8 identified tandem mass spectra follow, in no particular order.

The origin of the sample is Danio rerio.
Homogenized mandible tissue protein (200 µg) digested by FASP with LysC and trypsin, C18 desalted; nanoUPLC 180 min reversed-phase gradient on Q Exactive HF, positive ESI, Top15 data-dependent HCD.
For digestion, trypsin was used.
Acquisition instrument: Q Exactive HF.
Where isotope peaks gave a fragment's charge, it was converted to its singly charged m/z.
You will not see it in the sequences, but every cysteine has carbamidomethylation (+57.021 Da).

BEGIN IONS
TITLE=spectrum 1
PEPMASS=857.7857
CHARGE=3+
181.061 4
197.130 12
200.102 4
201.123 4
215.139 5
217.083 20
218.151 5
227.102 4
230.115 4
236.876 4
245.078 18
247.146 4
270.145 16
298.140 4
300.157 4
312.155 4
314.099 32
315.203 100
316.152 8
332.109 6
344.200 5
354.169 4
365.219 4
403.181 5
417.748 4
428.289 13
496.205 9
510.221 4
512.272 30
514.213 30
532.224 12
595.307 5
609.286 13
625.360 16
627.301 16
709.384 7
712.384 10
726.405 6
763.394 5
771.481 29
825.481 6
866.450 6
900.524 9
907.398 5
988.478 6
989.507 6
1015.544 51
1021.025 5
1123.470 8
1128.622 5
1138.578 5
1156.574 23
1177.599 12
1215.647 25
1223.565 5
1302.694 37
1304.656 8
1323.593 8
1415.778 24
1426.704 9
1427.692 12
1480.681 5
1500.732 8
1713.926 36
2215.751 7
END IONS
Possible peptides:
1. DESVTIPVSEVISSIDEPVFIPAK: confident, 99%
Assignments: y2+ +AK 218.15; y3+ +P 315.20; y4+ +I 428.29; y7+ +PVF 771.48; y8+ +E 900.52; y9+ +D 1015.54; y10+ +I 1128.62; y11+ +S 1215.65; y12+ +S 1302.69; y13+ +I 1415.78; b2+ +DE 245.08; b3+ +S 332.11; b5+ +VT 532.22; b11+ 1156.57; y2-NH3+ 201.12; y16-NH3+ 1713.93; b3-H2O+ 314.10; b5-H2O+ 514.21; b6-H2O+ 627.30; b11-H2O+ 1138.58; a2+ 217.08; internal PV 197.13; internal TI 215.14; internal EP 227.10; internal VF 247.15; internal ESV-H2O 298.14; internal ESV 316.15; internal PVF 344.20; internal SSID 403.18; internal PVSEV 512.27; internal PVSEVI 625.36

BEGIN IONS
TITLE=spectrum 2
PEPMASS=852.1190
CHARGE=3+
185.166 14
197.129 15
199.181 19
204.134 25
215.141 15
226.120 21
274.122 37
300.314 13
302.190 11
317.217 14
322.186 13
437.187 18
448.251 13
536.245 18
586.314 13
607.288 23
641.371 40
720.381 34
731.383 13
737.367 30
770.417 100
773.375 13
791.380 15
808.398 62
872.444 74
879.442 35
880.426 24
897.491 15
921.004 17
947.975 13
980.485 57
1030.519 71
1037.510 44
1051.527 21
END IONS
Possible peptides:
1. RTAQAIEPYITNFFNQVLMLGK: probable, 90%
Assignments: y2+ +GK 204.13; y3+ +L 317.22; y4+ +M 448.25; b6+ 641.37; b7+ +E 770.42; b9+ +PY 1030.52; b16++ 947.98

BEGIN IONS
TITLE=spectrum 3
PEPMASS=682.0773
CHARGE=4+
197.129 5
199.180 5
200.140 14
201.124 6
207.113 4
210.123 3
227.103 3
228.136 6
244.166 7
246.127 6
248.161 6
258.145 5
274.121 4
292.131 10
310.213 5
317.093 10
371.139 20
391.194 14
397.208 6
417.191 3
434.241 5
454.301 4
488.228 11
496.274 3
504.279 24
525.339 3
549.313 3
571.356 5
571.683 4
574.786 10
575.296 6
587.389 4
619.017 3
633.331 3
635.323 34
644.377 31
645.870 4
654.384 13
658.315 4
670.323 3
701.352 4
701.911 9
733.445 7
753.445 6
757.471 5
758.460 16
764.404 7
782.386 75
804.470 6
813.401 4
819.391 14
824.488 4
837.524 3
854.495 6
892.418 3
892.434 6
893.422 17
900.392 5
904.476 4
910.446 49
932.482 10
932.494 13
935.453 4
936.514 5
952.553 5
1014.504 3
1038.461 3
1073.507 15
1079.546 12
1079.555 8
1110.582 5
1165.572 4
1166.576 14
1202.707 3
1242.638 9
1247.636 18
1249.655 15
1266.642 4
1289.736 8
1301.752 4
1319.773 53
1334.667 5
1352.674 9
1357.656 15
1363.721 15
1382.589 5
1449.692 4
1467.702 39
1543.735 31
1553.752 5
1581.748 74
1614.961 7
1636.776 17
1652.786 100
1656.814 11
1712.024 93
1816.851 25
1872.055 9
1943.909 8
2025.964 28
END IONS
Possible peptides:
1. RMEAPPHIFSVSDNAYQFMLTDR: confident, 99%
Assignments: y3+ +TDR 391.19; y4+ +L 504.28; y5+ +M 635.32; y6+ +F 782.39; y7+ +Q 910.45; y8+ +Y 1073.51; b3+ +RME 417.19; b4+ +A 488.23; b7+ +PPH 819.39; b8+ +I 932.48; b9+ +F 1079.55; b10+ +S 1166.58; b11++ +V 633.33; b12+ +S 1352.67; b13+ +D 1467.70; b14+ +N 1581.75; b15+ +A 1652.79; b17+ +YQ 1943.91; y7-H2O+ 892.43; y7-NH3+ 893.42; y17-H2O+ 2025.96; b10-H2O++ 574.79; b11-H2O+ 1247.64; b12-H2O+ 1334.67; b13-H2O+ 1449.69; a8+ 904.48; a14+ 1553.75; internal YQ 292.13

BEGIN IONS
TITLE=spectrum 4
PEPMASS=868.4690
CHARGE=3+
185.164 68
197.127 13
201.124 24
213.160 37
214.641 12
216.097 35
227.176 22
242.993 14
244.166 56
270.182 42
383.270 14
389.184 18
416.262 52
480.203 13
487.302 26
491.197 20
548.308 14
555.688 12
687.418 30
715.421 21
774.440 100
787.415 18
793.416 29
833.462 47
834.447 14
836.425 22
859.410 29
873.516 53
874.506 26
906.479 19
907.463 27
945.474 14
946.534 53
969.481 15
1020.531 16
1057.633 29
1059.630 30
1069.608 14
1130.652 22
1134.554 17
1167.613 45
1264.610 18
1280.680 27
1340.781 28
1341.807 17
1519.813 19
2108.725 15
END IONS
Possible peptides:
1. MVACIVLFEAEPSVALVSSLAGALR: probable, 90%
Assignments: y4+ 416.26; y5+ +A 487.30; y7+ +SL 687.42; y8+ +S 774.44; y9+ +V 873.52; y11+ +AL 1057.63; y14+ +PSV 1340.78; b7+ 787.42; b10+ +FEA 1134.55

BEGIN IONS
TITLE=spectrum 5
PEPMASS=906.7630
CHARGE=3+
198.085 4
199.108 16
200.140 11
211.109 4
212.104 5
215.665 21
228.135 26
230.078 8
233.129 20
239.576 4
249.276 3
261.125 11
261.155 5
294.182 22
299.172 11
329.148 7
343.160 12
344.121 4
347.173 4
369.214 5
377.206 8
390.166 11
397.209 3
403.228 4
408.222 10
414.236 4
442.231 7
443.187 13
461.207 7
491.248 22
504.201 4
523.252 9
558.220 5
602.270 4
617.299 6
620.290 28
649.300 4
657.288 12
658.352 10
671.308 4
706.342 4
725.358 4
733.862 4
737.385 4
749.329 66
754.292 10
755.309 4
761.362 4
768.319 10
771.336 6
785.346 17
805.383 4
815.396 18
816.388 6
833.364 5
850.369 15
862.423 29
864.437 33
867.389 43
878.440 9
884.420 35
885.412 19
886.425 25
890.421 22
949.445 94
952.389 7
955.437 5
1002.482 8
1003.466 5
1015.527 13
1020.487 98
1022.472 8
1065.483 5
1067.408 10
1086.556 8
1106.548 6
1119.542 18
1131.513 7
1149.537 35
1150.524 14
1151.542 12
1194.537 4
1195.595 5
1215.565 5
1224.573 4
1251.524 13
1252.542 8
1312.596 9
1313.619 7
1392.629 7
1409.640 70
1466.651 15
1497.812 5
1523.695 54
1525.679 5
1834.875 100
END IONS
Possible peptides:
1. INDVNDNVPTLGGPYEASIEENTEK: confident, 99%
Assignments: y3+ +TEK 377.21; y4+ +N 491.25; y5+ +E 620.29; y6+ +E 749.33; y7+ +I 862.42; y8+ +S 949.45; y9+ +A 1020.49; y10+ +E 1149.54; y11+ +Y 1312.60; y12+ +P 1409.64; y13+ +G 1466.65; y14+ +G 1523.70; y17+ +PTL 1834.88; b2+ +IN 228.14; b3+ +D 343.16; b4+ +V 442.23; b6+ +ND 671.31; b7+ +N 785.35; b8+ +V 884.42; b11+ +PTL 1195.60; y5-H2O+ 602.27; y9-H2O+ 1002.48; y9-NH3+ 1003.47; y10-H2O+ 1131.51; y12-NH3+ 1392.63; b2-NH3+ 211.11; b7-NH3+ 768.32; b8-NH3+ 867.39; b10-NH3+ 1065.48; a2+ 200.14; a4+ 414.24; internal PT 199.11; internal GGP 212.10; internal ND 230.08; internal PY-CO 233.13; internal PY 261.13; internal NDV 329.15; internal NDN 344.12; internal PTLG 369.21; internal PYE 390.17; internal NDVN 443.19; internal PYEA 461.21

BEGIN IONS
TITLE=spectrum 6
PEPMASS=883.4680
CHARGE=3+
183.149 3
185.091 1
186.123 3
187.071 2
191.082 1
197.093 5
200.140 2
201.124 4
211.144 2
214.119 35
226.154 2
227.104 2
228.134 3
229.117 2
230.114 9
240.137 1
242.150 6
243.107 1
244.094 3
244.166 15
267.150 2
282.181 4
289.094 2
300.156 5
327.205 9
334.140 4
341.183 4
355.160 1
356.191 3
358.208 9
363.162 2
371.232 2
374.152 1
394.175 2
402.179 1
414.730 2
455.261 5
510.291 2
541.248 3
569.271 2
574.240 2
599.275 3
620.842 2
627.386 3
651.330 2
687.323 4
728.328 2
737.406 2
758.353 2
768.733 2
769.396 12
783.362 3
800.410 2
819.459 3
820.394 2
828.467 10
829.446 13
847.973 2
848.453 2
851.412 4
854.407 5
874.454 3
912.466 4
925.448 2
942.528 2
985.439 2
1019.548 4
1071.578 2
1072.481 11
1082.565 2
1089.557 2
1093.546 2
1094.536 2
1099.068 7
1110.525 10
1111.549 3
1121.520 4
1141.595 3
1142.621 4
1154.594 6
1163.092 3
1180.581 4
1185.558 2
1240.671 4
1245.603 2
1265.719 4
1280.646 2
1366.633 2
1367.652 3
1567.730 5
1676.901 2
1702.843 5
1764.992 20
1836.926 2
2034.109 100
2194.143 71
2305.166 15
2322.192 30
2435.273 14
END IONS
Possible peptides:
1. VNIQCPIECLRPELLADAVVNPK: probable, 90%
Assignments: y2+ +PK 244.17; y3+ +N 358.21; y6+ +AVV 627.39; y12+ 1265.72; y15++ +CLR 847.97; y18+ +PIE 2034.11; y19+ +C 2194.14; y20+ +Q 2322.19; y21+ +I 2435.27; b2+ +VN 214.12; b3+ +I 327.21; b4+ +Q 455.26; y2-H2O+ 226.15; y3-NH3+ 341.18; y15-H2O+ 1676.90; y20-NH3+ 2305.17; b2-NH3+ 197.09; a2+ 186.12; internal PI-CO 183.15; internal AD 187.07; internal NI-CO 200.14; internal PI 211.14; internal PE 227.10; internal NI 228.13; internal IQ 242.15; internal LAD 300.16; internal NIQ 356.19; internal IQC 402.18

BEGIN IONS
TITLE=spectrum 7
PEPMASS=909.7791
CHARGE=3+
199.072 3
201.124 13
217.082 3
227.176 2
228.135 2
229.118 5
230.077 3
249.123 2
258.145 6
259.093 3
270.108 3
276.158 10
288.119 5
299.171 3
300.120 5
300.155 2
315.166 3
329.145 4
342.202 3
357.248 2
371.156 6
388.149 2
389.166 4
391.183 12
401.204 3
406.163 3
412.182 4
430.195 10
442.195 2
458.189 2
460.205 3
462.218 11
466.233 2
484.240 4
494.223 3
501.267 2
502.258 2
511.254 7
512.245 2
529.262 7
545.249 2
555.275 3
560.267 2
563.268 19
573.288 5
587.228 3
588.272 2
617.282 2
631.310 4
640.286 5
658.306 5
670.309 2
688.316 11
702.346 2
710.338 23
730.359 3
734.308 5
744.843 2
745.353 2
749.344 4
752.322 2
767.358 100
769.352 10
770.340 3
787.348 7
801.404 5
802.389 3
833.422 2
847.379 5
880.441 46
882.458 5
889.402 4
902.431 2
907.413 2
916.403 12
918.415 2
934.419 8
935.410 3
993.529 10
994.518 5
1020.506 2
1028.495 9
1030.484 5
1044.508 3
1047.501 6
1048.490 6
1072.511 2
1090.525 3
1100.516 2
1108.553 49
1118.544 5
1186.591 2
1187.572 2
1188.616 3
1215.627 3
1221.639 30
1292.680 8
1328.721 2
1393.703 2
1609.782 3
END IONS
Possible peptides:
1. SINDVEEFIATDTAIDILGFTADEK: confident, 99%
Assignments: y2+ +EK 276.16; y3+ +D 391.18; y4+ +A 462.22; y5+ +T 563.27; y6+ +F 710.34; y7+ +G 767.36; y8+ +L 880.44; y9+ +I 993.53; y10+ +D 1108.55; y11+ +I 1221.64; y12+ +A 1292.68; y15+ +TDT 1609.78; b2+ +SI 201.12; b3+ +N 315.17; b4+ +D 430.20; b5+ +V 529.26; b6+ +E 658.31; b7+ +E 787.35; b8+ +F 934.42; b9+ +I 1047.50; b10+ +A 1118.54; y2-H2O+ 258.15; y7-H2O+ 749.34; b4-H2O+ 412.18; b5-H2O+ 511.25; b8-H2O+ 916.40; b9-NH3+ 1030.48; b10-H2O+ 1100.52; a5+ 501.27; internal TD-H2O 199.07; internal TD 217.08; internal IL 227.18; internal IN 228.14; internal VE 229.12; internal ND 230.08; internal FT 249.12; internal EE 259.09; internal ATD-H2O 270.11; internal ATD 288.12; internal AID 300.16; internal NDV 329.15; internal IDI 342.20; internal EEF-H2O 388.15; internal ATDT 389.17; internal IATD 401.20; internal EEF 406.16; internal NDVE 458.19

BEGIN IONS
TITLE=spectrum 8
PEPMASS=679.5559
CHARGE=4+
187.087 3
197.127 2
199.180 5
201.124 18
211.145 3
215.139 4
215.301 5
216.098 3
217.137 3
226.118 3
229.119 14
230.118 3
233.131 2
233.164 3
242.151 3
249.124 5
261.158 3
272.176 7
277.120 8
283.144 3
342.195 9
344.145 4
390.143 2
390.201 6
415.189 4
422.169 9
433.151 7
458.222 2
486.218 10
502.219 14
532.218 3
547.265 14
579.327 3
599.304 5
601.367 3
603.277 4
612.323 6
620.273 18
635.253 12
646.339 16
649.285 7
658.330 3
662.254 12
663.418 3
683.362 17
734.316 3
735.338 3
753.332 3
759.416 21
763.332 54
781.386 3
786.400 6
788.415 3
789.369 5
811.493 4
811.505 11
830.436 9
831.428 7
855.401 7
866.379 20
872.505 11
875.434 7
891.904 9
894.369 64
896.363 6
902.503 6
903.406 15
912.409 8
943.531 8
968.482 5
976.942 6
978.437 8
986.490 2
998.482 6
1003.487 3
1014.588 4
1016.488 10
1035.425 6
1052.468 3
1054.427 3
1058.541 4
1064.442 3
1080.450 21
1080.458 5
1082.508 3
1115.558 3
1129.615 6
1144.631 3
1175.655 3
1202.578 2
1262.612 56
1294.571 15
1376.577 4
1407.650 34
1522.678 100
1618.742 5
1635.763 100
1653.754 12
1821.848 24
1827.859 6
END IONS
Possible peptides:
1. RGQCFNMWIDLCRPFNPTCDK: confident, 99%
Assignments: y3+ +CDK 422.17; y5+ +PT 620.27; y6+ +N 734.32; y8+ +PF 978.44; y10+ +CR 1294.57; y11+ +L 1407.65; y12+ +D 1522.68; y13+ +I 1635.76; y14+ +W 1821.85; y15++ +M 976.94; b3+ +RGQ 342.20; b4+ +C 502.22; b5+ +F 649.29; b6+ +N 763.33; b7+ +M 894.37; b8+ +W 1080.45; y12-NH3++ 753.33; y13-NH3+ 1618.74; b8-NH3++ 532.22; a6+ 735.34; a7+ 866.38; internal ID-CO 201.12; internal ID 229.12